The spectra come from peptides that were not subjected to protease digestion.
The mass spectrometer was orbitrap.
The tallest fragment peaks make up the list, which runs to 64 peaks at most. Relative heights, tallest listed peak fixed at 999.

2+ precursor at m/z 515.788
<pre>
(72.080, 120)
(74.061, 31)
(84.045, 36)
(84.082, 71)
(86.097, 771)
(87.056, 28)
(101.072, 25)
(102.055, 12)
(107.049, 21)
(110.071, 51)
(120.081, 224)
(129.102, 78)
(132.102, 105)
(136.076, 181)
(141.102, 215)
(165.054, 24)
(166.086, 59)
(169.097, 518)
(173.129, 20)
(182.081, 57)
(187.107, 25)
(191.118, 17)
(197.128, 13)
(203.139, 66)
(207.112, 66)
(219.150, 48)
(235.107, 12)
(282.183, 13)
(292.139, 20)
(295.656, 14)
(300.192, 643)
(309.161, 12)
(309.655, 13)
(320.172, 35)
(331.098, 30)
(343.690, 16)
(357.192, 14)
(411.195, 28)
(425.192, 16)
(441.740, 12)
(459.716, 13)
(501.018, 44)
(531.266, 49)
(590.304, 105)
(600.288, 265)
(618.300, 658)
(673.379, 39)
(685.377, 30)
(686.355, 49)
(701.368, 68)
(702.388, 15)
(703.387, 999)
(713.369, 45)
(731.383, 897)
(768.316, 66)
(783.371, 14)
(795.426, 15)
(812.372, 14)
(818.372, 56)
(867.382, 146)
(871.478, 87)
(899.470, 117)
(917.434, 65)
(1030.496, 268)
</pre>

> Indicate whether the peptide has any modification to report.
Modifications to report: none.

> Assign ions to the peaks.
y1 +L 132.102
y2 +A 203.139
y3 +P 300.192
b2 +RY 320.172
b4 +PN 531.266
b5 +S 618.300
b5^2 309.655
b6 +L 731.383
b8 +PA 899.470
y3-H2O 282.183
b5-H2O 600.288
b6-H2O 713.369
b6-H2O^2 357.192
a5 590.304
a6 703.387
a8 871.478
int. PA-CO 141.102
int. PA 169.097
imm(L/I) 86.097
imm(N) 87.056
imm(Y) 136.076

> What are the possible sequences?
RYPNSLPAL
Posterior probability: 99%

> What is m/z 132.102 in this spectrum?
You are looking at y1 at m/z 132.102, which corresponds to the last residue (L), charge 1+.

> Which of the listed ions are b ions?
b2, b4, b5, b6 and b8.